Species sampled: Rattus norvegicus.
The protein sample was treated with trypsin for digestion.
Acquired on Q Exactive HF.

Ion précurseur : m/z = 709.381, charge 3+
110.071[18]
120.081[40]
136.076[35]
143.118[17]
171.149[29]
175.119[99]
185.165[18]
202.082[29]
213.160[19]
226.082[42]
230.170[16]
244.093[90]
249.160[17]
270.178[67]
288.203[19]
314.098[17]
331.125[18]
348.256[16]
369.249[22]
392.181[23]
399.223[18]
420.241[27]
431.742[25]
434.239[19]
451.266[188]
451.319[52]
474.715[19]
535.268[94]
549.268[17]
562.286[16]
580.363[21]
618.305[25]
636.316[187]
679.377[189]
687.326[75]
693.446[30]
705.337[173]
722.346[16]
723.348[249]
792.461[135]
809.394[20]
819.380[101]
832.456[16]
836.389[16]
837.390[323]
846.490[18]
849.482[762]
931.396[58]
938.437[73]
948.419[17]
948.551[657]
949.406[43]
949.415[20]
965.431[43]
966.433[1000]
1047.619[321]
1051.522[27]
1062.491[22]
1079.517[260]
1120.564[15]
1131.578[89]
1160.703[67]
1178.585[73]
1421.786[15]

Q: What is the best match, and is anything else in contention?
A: [+304.2071]-DDTSNELVVGIIDYIR
Reliability: very high, 99%
Other possibilities: none found

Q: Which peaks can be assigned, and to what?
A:
136.076: imm Y
175.119: y1
185.165: internal LV-CO
202.082: internal SN
213.160: internal LV
226.082: internal NE-H2O
244.093: internal NE
288.203: y2
331.125: internal SNE
369.249: internal LVVG
392.181: internal IDY
399.223: internal GIID
420.241: b1
434.239: y3-NH3
451.266: y3
535.268: b2
549.268: y4-NH3
618.305: b3-H2O
636.316: b3
679.377: y5
705.337: b4-H2O
723.348: b4
792.461: y6
809.394: a5
819.380: b5-H2O
832.456: y7-NH3
837.390: b5
849.482: y7
938.437: a6
948.419: b6-H2O
948.551: y8
949.406: b6-NH3
949.415: b6-H2O M+1
966.433: b6
1047.619: y9
1051.522: a7
1062.491: b7-NH3
1079.517: b7
1160.703: y10
1178.585: b8

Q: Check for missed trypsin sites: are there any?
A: Zero missed sites.

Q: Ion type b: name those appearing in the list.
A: b1, b2, b3, b4, b5, b6, b7 and b8.

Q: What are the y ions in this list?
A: y1, y2, y3, y5, y6, y7, y8, y9 and y10.

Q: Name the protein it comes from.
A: 1-phosphatidylinositol 3-phosphate 5-kinase (Pikfyve, A0A8I5YBG1), residues 2055 to 2070.